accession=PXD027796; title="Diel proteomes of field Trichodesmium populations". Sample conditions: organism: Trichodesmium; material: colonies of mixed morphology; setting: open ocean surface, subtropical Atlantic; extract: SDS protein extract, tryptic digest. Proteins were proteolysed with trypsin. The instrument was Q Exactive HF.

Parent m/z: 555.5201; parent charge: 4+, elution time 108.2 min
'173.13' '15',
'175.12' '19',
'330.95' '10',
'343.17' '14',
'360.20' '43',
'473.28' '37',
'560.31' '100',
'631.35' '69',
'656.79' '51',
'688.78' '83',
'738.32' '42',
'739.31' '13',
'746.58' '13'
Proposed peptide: DM[Oxidation]AERGHRYEDVLASINAR (fairly confident, 90%)
Modified residues: oxidation on M2 | Formula: C91H147N31O32S | Calculated mass: 2218.0549 Da | Error: -1.6 ppm | Bond coverage: 7 of 18 | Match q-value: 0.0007 | Precursor neutral mass: 2218.051 Da
Annotation: 560.31 (y5); 688.78 (b11^2+); 631.35 (y6); 360.20 (y3); 738.32 (b12^2+); 473.28 (y4); 175.12 (y1); 343.17 (y3-NH3)